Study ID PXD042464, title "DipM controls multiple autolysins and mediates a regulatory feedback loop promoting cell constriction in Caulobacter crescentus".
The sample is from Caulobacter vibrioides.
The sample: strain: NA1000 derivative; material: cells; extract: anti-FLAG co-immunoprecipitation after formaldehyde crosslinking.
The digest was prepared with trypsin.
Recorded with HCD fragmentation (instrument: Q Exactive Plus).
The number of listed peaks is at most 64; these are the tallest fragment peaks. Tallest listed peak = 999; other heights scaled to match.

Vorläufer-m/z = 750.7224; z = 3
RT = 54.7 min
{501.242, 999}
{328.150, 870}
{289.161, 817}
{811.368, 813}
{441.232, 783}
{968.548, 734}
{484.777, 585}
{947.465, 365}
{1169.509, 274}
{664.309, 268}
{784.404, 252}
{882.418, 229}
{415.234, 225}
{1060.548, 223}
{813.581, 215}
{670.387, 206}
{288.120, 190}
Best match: TLREVAVQAIADTAFYPDGGR - good, 90%
Modified residues: none | Formula: C99H156N28O32 | Mass error: +0.6 ppm | Protein: Isoleucine--tRNA ligase (ileS, Q9AAA5) | Residues whose order the peaks leave open: T1-A6, V7-A9, A11-T13, P17-D18, G19-R21
What each peak is:
* 288.120 = internal ADT
* 289.161 = y3
* 484.777 = b9(2+)
* 501.242 = y5
* 664.309 = y6
* 670.387 = b6
* 811.368 = y7
* 882.418 = y8
* 968.548 = b9
* 1169.509 = y11